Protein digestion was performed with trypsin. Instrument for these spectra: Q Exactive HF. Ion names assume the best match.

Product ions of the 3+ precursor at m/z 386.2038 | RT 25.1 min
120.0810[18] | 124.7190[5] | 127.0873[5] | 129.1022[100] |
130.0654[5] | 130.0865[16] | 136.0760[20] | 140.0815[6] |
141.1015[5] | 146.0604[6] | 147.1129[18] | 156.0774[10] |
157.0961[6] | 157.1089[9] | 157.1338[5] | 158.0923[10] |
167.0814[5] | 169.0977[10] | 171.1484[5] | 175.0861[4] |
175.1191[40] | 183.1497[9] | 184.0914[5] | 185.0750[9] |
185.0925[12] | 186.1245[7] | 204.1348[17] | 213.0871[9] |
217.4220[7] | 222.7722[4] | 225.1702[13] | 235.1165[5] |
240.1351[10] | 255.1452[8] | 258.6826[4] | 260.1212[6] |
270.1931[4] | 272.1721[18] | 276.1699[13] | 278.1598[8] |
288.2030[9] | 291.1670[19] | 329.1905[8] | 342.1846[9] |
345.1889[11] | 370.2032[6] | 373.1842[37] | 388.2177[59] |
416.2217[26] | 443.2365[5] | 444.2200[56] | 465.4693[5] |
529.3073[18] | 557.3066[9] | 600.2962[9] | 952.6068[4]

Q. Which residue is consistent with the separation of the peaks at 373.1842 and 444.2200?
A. The gap comes to 71.0358. The residue that fits is alanine (A), residue mass 71.0371.

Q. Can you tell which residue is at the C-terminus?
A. Lysine [K].

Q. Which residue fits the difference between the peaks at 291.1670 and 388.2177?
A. Observed difference: 97.0507. Matching residue: proline (P). Residue mass: 97.0528.

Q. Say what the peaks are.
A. 129.1022 = y1-H2O, 130.0865 = y1-NH3, 147.1129 = y1, 186.1245 = y2-H2O, 204.1348 = y2, 291.1670 = y3, 345.1889 = a3, 373.1842 = b3, 388.2177 = y4, 444.2200 = b4, 529.3073 = a5, 557.3066 = b5, 600.2962 = y6

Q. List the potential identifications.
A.
* RSEAIPDPSGK (very strong)